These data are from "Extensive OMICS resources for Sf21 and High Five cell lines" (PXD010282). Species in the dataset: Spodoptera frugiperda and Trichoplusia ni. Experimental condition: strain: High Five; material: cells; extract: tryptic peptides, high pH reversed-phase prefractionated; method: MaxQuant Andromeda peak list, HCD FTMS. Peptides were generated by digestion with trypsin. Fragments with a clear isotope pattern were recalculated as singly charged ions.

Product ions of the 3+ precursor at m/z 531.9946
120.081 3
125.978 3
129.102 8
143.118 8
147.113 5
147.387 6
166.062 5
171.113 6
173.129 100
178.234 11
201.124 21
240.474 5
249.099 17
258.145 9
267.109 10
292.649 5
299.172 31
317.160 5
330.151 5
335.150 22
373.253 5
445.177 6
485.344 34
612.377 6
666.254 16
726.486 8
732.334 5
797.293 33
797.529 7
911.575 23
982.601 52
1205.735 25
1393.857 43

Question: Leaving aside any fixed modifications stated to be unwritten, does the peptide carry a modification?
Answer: No, nothing to report.

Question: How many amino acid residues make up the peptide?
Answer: 15 residues in total.

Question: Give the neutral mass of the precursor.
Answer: The calculation (m/z − 1.00728) × 3 returns 1592.962 Da.

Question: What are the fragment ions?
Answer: {"y1": 147.113, "y4": 485.344, "y6": 726.486, "y7": 797.529, "y8": 911.575, "y9": 982.601, "y13": 1393.857, "b2": 201.124, "b3": 258.145, "b6": 612.377, "y1-H2O": 129.102, "a2": 173.129, "LG-CO internal": 143.118, "LG internal": 171.113, "GLQ internal": 299.172}

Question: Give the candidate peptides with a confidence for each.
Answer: SLGLQIANALQPIKK - near certain, 99%

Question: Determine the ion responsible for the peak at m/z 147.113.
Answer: m/z 147.113 is identified as y1, representing the last residue (K), charge 1+.